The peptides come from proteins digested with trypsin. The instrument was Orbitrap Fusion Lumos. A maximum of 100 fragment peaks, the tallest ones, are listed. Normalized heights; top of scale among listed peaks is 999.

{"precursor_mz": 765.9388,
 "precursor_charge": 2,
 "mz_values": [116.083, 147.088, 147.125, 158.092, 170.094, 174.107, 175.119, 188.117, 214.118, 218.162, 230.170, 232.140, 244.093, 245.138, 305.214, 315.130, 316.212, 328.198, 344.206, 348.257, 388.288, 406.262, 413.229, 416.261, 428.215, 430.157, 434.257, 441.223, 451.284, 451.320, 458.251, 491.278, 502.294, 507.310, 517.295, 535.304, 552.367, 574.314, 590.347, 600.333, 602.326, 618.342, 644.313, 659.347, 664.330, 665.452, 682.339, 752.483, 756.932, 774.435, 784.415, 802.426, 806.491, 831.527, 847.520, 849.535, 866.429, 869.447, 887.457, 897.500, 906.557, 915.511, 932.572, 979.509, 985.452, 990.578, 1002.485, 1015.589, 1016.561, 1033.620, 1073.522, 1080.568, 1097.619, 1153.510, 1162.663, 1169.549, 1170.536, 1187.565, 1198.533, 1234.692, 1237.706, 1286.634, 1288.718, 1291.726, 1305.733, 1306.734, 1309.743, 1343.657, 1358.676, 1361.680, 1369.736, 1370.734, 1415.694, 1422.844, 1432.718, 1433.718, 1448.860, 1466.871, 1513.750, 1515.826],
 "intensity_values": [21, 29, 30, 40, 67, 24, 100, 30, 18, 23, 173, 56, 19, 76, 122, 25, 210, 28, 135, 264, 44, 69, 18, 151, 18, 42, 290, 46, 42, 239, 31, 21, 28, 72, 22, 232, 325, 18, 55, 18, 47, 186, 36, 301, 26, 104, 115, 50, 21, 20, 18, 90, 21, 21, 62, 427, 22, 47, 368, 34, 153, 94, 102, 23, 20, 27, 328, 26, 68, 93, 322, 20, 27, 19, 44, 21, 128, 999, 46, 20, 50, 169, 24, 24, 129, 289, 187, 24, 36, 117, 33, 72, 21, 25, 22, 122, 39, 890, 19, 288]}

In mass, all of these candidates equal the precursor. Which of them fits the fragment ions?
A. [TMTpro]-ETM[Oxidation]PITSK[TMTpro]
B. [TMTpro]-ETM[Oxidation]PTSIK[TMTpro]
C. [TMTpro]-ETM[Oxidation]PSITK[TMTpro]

(C)

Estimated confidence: 0.99
Peak identities:
- y1, 451.320
- y2, 552.367
- y3, 665.452
- y4, 752.483
- y5, 849.535
- y7, 1097.619
- b1, 434.257
- b2, 535.304
- b3, 682.339
- b5, 866.429
- b6, 979.509
- y5-18, 831.527
- y6-64, 932.572
- y7-64, 1033.620
- b2-18, 517.295
- b3-64, 618.342
- b3-18, 664.330
- b5-64, 802.426
- b6-64, 915.511
- b7-64, 1016.561
- a1, 406.262
- a2, 507.310
- precursor-18^2, 756.932
- intact tag, 305.214